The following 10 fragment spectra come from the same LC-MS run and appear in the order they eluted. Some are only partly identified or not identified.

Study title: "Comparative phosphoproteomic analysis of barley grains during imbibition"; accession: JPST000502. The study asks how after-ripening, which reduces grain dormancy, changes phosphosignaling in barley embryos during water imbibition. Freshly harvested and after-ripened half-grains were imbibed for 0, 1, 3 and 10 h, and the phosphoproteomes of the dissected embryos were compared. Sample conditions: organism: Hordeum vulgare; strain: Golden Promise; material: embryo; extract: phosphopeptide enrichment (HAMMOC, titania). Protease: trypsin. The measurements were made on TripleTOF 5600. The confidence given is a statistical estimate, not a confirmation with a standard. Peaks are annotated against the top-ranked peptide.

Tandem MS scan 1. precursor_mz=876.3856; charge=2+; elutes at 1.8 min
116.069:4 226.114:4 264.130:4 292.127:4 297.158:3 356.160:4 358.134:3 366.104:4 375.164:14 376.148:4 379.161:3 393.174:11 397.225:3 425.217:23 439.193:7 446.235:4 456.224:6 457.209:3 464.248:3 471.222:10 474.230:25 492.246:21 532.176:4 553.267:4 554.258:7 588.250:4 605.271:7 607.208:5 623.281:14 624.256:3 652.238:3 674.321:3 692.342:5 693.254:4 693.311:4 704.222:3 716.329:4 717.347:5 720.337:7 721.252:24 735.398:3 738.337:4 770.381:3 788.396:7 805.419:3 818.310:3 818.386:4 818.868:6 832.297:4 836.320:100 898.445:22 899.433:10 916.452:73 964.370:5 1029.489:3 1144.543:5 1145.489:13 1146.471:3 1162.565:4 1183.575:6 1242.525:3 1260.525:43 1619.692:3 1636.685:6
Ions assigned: y1 = 116.069 | y5 = 471.222 | y6 = 652.238 | y8 = 836.320 | y9 = 964.370 | y12 = 1260.525 | b2 = 292.127 | b3 = 393.174 | b4 = 492.246 | b6 = 717.347 | b7 = 788.396 | b8 = 916.452 | b15 = 1636.685 | y4-18 = 356.160 | y6-98 = 554.258 | y7-18 = 721.252 | y8-98 = 738.337 | y8-18 = 818.310 | y12-98 = 1162.565 | y12-18 = 1242.525 | b3-18 = 375.164 | b3-17 = 376.148 | b4-18 = 474.230 | b7-18 = 770.381 | b8-18 = 898.445 | b8-17 = 899.433 | b11-98 = 1183.575 | b15-17 = 1619.692 | a2 = 264.130 | a4 = 464.248 | int. PQA = 297.158 | int. PST[Phospho] = 366.104 | int. PQAQ = 425.217 | int. PST[Phospho]PSG = 607.208
Peptide call: QYTVPQAQPST[Phospho]PSGNP 95%
Modifications: phosphorylation on T11; Error: +0.2 ppm; Order taken from the database: Q1-Y2, P5-Q6, P9-S10, P12-N15

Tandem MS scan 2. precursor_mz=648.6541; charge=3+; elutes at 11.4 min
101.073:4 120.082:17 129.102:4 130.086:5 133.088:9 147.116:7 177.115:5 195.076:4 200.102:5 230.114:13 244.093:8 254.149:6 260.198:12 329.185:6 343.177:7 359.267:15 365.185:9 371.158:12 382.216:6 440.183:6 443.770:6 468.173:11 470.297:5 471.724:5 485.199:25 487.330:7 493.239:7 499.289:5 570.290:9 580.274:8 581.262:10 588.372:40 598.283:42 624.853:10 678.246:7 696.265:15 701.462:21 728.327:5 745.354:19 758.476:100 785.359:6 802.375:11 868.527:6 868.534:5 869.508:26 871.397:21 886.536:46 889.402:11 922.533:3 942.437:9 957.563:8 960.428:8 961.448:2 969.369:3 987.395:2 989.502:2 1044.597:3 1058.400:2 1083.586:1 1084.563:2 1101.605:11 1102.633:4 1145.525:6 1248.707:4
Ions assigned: y1 = 147.116 | y2 = 260.198 | y3 = 359.267 | y4 = 487.330 | y5 = 588.372 | y6 = 701.462 | y7 = 758.476 | y8 = 886.536 | y8^2 = 443.770 | y9 = 957.563 | y10 = 1044.597 | y11 = 1101.605 | y12 = 1248.707 | y12^2 = 624.853 | b6 = 696.265 | b9 = 987.395 | b10 = 1058.400 | y1-18 = 129.102 | y1-17 = 130.086 | y4-17 = 470.297 | y8-18 = 868.527 | y8-17 = 869.508 | b4-98 = 371.158 | b5-98 = 485.199 | b6-98 = 598.283 | b6-18 = 678.246 | b7-98 = 745.354 | b8-98 = 802.375 | b9-98 = 889.402 | b9-18 = 969.369 | b10-98 = 960.428 | b12-98 = 1145.525 | int. AQ = 200.102 | int. TQ = 230.114 | int. EN = 244.093 | int. TQV = 329.185 | imm. Q = 101.073 | imm. F = 120.082
Peptide call: S[Phospho]ATENIFGSAQGLTQVLK 65%; else SAT[Phospho]ENIFGSAQGLTQVLK 35%

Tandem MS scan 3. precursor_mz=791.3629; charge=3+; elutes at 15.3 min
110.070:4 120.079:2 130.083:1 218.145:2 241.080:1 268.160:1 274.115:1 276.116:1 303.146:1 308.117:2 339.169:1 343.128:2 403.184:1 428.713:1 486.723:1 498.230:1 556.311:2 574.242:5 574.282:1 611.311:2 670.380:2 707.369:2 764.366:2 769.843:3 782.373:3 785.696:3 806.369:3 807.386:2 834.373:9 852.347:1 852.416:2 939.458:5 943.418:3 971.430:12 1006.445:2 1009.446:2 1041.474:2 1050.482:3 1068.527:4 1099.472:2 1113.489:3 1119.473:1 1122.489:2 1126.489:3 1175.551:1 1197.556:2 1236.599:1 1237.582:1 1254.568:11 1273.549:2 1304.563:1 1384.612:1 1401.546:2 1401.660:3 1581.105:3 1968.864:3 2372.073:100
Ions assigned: y7 = 939.458 | y8 = 1068.527 | y9 = 1197.556 | y10 = 1254.568 | y11 = 1401.660 | y12^2 = 769.843 | b8 = 834.373 | b9 = 971.430 | b12 = 1304.563 | b17 = 1968.864 | b19^2 = 1113.489 | y8-18 = 1050.482 | y11-17 = 1384.612 | y17-17^2 = 1041.474 | b4-18 = 343.128 | parent-17^3 = 785.696 | parent = 2372.073 | imm. H = 110.070 | imm. F = 120.079
Peptide call: SGESGRPYHFGEESYREWAK 90%
Modifications: none; Error: +2.1 ppm; Order taken from the database: S1-Y8, S14-E17, W18-A19

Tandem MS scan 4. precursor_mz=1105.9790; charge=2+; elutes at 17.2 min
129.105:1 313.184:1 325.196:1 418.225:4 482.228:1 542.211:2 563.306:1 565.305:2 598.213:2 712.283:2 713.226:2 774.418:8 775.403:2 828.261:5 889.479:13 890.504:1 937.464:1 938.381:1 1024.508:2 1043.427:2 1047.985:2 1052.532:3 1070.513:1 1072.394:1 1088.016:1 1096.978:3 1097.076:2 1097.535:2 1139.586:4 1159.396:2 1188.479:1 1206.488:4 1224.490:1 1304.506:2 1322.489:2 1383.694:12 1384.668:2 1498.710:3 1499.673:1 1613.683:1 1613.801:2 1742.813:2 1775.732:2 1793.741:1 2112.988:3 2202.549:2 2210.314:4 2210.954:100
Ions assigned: y4 = 418.225 | y5 = 565.305 | y8 = 889.479 | y9 = 1052.532 | y10 = 1139.586 | y12 = 1383.694 | y13 = 1498.710 | y15 = 1742.813 | b5 = 598.213 | b6 = 713.226 | b7 = 828.261 | b9 = 1072.394 | b11 = 1322.489 | b15 = 1793.741 | y3-18 = 313.184 | y7-18 = 774.418 | y7-17 = 775.403 | b11-98 = 1224.490 | b15-18 = 1775.732 | parent-18^2 = 1096.978 | parent = 2210.954
Peptide call: S[Phospho]TSLEDDPFSYPNLFSSKP 50%; else STS[Phospho]LEDDPFSYPNLFSSKP 30%; else ST[Phospho]SLEDDPFSYPNLFSSKP 15%

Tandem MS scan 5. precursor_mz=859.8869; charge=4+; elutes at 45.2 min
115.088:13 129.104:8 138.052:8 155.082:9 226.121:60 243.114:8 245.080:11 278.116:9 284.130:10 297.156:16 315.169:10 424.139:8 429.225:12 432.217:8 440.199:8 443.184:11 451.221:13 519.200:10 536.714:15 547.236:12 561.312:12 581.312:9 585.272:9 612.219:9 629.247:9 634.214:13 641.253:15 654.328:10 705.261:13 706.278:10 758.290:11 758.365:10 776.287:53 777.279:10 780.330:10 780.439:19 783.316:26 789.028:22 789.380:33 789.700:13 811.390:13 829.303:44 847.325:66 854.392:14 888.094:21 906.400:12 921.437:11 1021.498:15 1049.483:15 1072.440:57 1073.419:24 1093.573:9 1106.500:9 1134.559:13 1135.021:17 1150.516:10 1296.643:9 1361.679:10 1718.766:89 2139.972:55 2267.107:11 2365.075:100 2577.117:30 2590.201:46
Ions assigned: y8 = 921.437 | y9 = 1049.483 | y19 = 2139.972 | y22 = 2365.075 | y22^3 = 789.028 | y24 = 2590.201 | b6 = 634.214 | b7 = 705.261 | b8 = 776.287 | b9 = 847.325 | b11 = 1072.440 | y1-18 = 129.104 | y3-18 = 315.169 | y19-98^2 = 1021.498 | y22-98 = 2267.107 | b2-64 = 155.082 | b7-64 = 641.253 | b8-18 = 758.290 | b9-18 = 829.303 | b18-18^2 = 854.392 | parent^2 = 1718.766 | int. APQ = 297.156 | int. PPPH = 429.225
Peptide call: AM[Oxidation]DGQDAAAPQPGAPPPHPSS[Phospho]PLTQQAM[Oxidation]ELEGK 55%; else AM[Oxidation]DGQDAAAPQPGAPPPHPS[Phospho]SPLTQQAM[Oxidation]ELEGK 25%; else AM[Oxidation]DGQDAAAPQPGAPPPHPSSPLT[Phospho]QQAM[Oxidation]ELEGK 10%

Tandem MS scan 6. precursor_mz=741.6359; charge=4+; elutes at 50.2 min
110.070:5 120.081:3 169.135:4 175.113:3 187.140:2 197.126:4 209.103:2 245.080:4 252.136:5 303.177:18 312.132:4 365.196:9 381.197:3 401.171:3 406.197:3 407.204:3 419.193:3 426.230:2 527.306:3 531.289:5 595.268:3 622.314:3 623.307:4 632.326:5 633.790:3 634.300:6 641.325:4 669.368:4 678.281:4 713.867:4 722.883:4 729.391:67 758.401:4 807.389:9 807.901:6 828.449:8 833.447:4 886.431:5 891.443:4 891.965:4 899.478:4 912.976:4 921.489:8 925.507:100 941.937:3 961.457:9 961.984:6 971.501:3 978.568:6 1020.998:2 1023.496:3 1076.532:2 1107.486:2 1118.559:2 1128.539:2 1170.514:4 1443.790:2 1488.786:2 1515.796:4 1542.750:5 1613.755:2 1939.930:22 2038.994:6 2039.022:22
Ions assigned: y2 = 303.177 | y4 = 531.289 | y5 = 632.326 | y6 = 729.391 | y6^2 = 365.196 | y7 = 828.449 | y8 = 925.507 | b9 = 1076.532 | b13 = 1542.750 | b14 = 1613.755 | b14^2 = 807.389 | b16^2 = 891.443 | b18 = 1939.930 | b19 = 2038.994 | y3-17 = 401.171 | b9-98 = 978.568 | b13-98^2 = 722.883 | b14-98 = 1515.796 | b14-98^2 = 758.401 | b18-98^2 = 921.489 | b18-18^2 = 961.457 | int. VP = 197.126 | int. PATGV = 426.230 | imm. H = 110.070
Peptide call: S[Phospho]TSIRQPLIHSQNAPATGVPVPTLDQR 55%; else ST[Phospho]SIRQPLIHSQNAPATGVPVPTLDQR 15%; else STS[Phospho]IRQPLIHSQNAPATGVPVPTLDQR 15%

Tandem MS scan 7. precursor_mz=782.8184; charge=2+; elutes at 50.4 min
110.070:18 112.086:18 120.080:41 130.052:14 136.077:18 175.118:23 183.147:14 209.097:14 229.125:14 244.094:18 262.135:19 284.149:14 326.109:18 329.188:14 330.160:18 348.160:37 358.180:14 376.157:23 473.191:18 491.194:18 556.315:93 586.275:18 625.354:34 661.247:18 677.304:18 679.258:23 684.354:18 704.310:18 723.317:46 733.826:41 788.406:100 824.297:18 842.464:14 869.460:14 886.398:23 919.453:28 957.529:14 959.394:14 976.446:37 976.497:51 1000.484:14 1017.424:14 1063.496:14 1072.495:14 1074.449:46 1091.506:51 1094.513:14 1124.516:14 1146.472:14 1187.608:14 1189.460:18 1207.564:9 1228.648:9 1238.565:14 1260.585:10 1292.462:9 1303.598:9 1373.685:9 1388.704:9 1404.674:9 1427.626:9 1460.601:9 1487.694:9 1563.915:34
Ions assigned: y1 = 175.118 | y6 = 556.315 | y7 = 723.317 | y8 = 886.398 | y9 = 1017.424 | y10 = 1074.449 | y11 = 1189.460 | b5 = 376.157 | b6 = 491.194 | b8 = 679.258 | y7-98 = 625.354 | y8-98 = 788.406 | y9-98 = 919.453 | y11-98 = 1091.506 | y12-98 = 1238.565 | b8-18 = 661.247 | b9-18 = 824.297 | parent-98^2 = 733.826 | imm. R-17 = 112.086 | imm. F = 120.080 | imm. Y = 136.077
Peptide call: GGGGFDGMYS[Phospho]PGGGLR 99%
Modifications: phosphorylation on S10; Error: +2.9 ppm; Order taken from the database: G1-F5, P11-L15

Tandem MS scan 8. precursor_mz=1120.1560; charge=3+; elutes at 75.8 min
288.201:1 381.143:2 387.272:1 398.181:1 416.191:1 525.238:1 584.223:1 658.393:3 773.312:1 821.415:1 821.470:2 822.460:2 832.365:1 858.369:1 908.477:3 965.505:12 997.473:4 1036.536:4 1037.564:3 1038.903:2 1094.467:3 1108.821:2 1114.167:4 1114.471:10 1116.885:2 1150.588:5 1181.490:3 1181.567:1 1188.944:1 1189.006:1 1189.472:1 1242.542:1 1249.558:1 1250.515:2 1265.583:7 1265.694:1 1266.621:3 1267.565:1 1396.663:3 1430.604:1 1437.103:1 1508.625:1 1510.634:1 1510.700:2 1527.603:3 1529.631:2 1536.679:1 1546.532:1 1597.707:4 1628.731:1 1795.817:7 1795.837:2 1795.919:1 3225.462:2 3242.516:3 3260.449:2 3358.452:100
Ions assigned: y2 = 288.201 | y3 = 387.272 | y6 = 658.393 | y8 = 908.477 | y9 = 965.505 | y10 = 1036.536 | y11 = 1150.588 | y13 = 1396.663 | y14 = 1510.700 | y15 = 1597.707 | y17 = 1795.837 | y19^2 = 997.473 | y23^2 = 1242.542 | y29^2 = 1536.679 | b6-18 = 584.223 | b11-17 = 1094.467 | b12-17 = 1181.490 | b13-98 = 1267.565 | b15-18^2 = 773.312 | b17-98^2 = 832.365 | b20-17^2 = 1038.903 | b30-17^2 = 1527.603 | parent-18^3 = 1114.167 | parent-17^3 = 1114.471 | parent = 3358.452
Peptide call: QGTEADTATHVSS[Phospho]PTPTSNMDNAGSYAEAVLR 75%; else QGTEADTATHVS[Phospho]SPTPTSNMDNAGSYAEAVLR 10%

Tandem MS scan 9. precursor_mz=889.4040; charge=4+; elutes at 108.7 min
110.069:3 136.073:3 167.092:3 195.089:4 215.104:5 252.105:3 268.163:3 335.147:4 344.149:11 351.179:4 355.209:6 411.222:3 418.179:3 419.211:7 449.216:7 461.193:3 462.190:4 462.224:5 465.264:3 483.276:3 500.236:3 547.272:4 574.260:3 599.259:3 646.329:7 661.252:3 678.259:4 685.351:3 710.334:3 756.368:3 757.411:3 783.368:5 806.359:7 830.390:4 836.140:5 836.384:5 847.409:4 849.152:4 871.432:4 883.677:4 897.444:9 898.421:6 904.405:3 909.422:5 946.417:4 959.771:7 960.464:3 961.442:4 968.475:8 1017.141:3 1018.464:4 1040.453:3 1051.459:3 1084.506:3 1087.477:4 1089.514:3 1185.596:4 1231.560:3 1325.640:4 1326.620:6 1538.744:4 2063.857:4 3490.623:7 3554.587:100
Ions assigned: y3 = 419.211 | y4 = 547.272 | y5 = 710.334 | y6 = 847.409 | y7 = 904.405 | y8 = 961.442 | y12 = 1231.560 | y22^2 = 1051.459 | y31^3 = 959.771 | b2 = 215.104 | b3 = 344.149 | y3-64 = 355.209 | y9-64 = 968.475 | y14-64 = 1325.640 | b6-17 = 661.252 | imm. H = 110.069 | imm. Y = 136.073
Peptide call: VDEYGNPVAGHGVGTGM[Oxidation]GTHGGVGTGAAAGGHYQPM[Oxidation]R 90%
Modifications: oxidation on M17 and oxidation on M36; Error: +0.5 ppm; Order taken from the database: V1-D2, Y4-N6, P7-T15, G16-T25, G26-A29, P35-R37

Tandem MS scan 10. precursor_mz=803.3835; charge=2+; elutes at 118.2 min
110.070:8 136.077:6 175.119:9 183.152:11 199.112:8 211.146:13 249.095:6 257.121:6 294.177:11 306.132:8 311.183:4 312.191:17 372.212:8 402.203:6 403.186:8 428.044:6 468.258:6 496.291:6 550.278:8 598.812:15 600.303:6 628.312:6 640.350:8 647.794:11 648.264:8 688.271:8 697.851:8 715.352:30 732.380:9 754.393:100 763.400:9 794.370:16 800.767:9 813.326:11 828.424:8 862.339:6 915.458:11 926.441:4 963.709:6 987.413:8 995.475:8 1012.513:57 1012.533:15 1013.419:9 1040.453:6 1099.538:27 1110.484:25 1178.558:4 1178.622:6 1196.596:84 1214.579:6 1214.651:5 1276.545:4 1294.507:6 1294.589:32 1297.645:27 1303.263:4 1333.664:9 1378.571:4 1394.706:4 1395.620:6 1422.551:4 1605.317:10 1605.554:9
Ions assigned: y1 = 175.119 | y6 = 813.326 | y9 = 1110.484 | y11 = 1294.589 | y11^2 = 647.794 | y12 = 1395.620 | b2 = 211.146 | b3 = 312.191 | y5-98 = 628.312 | y6-98 = 715.352 | y7-98 = 828.424 | y8-98 = 915.458 | y9-98 = 1012.513 | y10-98 = 1099.538 | y10-98^2 = 550.278 | y11-98 = 1196.596 | y11-18 = 1276.545 | y11-98^2 = 598.812 | y12-98 = 1297.645 | y13-98 = 1394.706 | y13-98^2 = 697.851 | b3-18 = 294.177 | b13-98 = 1333.664 | a2 = 183.152 | parent-98^2 = 754.393 | parent-18^2 = 794.370
Peptide call: LPTPSPSLSQQQS[Phospho]R 95%; else LPTPSPSLS[Phospho]QQQSR 5%
Modifications: phosphorylation on S13; Error: -2.2 ppm; Order taken from the database: L1-P2, P4-S5, P6-L8, S9-S13